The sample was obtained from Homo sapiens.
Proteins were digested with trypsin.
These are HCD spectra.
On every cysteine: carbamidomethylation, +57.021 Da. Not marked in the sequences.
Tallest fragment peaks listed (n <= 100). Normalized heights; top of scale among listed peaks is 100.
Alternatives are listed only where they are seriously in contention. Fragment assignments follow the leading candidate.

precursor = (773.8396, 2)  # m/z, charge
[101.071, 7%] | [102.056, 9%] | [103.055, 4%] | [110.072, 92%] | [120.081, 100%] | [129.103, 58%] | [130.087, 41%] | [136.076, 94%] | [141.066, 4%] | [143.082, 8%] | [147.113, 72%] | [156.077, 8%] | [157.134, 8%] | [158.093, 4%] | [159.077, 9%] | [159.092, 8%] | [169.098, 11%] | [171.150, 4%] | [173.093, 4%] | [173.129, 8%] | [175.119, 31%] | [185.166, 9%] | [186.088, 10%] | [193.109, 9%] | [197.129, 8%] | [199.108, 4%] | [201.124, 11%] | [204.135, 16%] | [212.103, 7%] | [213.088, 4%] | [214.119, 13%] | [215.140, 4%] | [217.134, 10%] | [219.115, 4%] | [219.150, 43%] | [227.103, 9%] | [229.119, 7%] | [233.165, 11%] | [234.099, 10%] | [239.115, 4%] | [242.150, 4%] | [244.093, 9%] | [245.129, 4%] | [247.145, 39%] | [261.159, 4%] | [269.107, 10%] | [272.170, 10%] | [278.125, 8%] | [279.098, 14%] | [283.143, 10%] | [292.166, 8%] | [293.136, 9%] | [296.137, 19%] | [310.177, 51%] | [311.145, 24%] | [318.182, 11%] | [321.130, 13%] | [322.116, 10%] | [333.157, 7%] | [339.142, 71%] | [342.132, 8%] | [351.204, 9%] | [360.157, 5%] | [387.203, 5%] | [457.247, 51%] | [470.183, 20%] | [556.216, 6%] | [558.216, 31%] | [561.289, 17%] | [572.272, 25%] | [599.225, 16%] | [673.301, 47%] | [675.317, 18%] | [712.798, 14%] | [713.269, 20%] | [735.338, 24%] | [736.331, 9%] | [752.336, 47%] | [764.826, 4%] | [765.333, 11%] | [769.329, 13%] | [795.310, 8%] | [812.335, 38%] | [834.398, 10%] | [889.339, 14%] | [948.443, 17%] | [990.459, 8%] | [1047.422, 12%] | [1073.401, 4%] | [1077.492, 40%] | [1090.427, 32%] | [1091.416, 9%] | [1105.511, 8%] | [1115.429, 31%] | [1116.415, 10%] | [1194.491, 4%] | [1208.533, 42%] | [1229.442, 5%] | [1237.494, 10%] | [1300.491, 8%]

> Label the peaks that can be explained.
y1 +K 147.11 | y2 +Y 310.18 | y3 +F 457.25 | y4 +D 572.27 | y5 +Y 735.34 | y6 +V 834.40 | y7 +N 948.44 | y8 +E 1077.49 | y9 +M 1208.53 | y10(2+) +H 673.30 | b3 +(+43.01)-GTH 339.14 | b4 +M 470.18 | b5 +E 599.23 | b6 +N 713.27 | b7 +V 812.34 | b9 +YD 1090.43 | b10 +F 1237.49 | y1-H2O 129.10 | y1-NH3 130.09 | y2-H2O 292.17 | b3-H2O 321.13 | b7-NH3 795.31 | b9-NH3 1073.40 | a3 311.15 | precursor-H2O(2+) 764.83 | internal NV 214.12 | internal TH 239.12 | internal EN 244.09 | internal HM 269.11 | internal YD 279.10 | Imm-E 102.06 | Imm-H 110.07 | Imm-F 120.08 | Imm-Y 136.08

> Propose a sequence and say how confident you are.
(+43.01)-GTHMENVYDFYK
Confidence: near certain, 99%

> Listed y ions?
y1, y2, y3, y4, y5, y6, y7, y8, y9 and y10.

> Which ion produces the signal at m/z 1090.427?
The ion b9 gives the peak at m/z 1090.427; it corresponds to the first 9 residues (GTHMENVYD), charge 1+.